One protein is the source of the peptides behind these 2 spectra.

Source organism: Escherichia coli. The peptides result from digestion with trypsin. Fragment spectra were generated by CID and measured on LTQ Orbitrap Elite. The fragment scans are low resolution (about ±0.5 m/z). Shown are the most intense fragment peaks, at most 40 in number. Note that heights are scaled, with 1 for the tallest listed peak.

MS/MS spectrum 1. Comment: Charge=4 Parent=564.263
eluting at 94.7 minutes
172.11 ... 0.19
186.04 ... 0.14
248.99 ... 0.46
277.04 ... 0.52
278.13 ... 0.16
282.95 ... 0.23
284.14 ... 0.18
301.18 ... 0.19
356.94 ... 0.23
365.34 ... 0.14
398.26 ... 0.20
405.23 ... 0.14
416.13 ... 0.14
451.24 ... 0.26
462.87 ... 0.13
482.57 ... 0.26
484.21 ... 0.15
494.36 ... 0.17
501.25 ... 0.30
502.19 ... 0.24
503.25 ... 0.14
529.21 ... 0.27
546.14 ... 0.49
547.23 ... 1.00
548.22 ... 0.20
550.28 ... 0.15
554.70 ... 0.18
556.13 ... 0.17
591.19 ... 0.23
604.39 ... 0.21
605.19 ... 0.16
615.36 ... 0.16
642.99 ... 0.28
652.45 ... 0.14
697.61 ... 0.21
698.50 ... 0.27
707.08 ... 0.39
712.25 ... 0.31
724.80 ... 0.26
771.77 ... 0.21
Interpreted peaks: 615.36: y5+, 712.25: y6+, 356.94: y6++, 547.23: y9++, 365.34: y9+++, 604.39: y10++, 697.61: y11++, 301.18: b3+, 416.13: b4+, 771.77: b12++, 484.21: y4-H2O+, 282.95: b3-H2O+
Peptide candidates:
1) DGQDC(cam)ERWNMLHPLETPR 0.99

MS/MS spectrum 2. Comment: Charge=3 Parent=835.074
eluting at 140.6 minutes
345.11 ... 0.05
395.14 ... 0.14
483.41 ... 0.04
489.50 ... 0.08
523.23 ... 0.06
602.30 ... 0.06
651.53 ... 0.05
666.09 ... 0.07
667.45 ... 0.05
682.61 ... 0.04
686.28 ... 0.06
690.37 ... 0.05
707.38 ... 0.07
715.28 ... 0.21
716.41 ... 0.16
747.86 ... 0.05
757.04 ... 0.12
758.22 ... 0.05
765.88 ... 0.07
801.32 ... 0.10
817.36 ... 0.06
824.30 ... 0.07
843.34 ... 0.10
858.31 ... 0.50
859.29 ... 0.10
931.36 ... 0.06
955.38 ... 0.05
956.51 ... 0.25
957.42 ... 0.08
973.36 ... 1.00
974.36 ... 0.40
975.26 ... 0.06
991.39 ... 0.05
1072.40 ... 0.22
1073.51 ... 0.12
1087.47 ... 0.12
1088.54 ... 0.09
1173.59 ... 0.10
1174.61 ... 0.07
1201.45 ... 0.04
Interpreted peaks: 395.14: y3+, 523.23: y4+, 686.28: y5+, 801.32: y6+, 858.31: y7+, 973.36: y8+, 1072.40: y9+, 602.30: b6+, 715.28: b7+, 843.34: b8+, 956.51: b9+, 1087.47: b10+, 1201.45: b11+, 991.39: b18++, 955.38: y8-H2O+, 707.38: b13-H2O++, 757.04: b14-H2O++ or y20-H2O+++, 1173.59: y10+ or a11+, 859.29: y7+ 13C, 957.42: b9+ 13C, 974.36: y8+ 13C, 1073.51: y9+ 13C, 1088.54: b10+ 13C
Peptide candidates:
1) DTSGKLIQLMNETVDGDYQTFK 0.99

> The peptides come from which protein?
Pyruvate dehydrogenase E1 component (aceE, P0AFG9).

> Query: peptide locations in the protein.
DTSGKLIQLMNETVDGDYQTFK (306-327), DGQDCERWNMLHPLETPR (768-785).

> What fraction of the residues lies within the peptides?
40 of the 887 residues, or 5%.